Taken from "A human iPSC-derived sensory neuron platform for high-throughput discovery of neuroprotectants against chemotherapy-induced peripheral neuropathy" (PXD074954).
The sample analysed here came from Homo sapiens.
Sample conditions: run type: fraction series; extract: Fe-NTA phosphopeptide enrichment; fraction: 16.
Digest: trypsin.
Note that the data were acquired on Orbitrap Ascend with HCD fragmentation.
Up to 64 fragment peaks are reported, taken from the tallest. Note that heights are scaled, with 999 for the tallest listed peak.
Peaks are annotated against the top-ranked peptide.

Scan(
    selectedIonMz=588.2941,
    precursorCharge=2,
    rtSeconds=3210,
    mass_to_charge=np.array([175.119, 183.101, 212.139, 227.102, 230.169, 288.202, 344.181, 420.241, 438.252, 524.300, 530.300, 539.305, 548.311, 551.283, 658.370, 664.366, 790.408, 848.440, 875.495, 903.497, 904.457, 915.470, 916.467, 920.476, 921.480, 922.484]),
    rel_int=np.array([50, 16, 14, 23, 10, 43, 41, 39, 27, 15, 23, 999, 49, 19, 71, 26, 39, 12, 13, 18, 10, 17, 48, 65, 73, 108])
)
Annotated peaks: 175.119 [y1] | 288.202 [y2] | 420.241 [b1] | 539.305 [precursor-H3PO4++] | 551.283 [b2] | 658.370 [y6-H3PO4] | 664.366 [b3] | 790.408 [b5-H3PO4] | 903.497 [b6-H3PO4]
What it could be:
* [TMTpro]-DMLGS[Phospho]LR (prob. 0.99)
Error: -0.5 ppm | Share of listed intensity explained: 70% | Protein's organism: Homo sapiens | Neutral mass: 1174.574 Da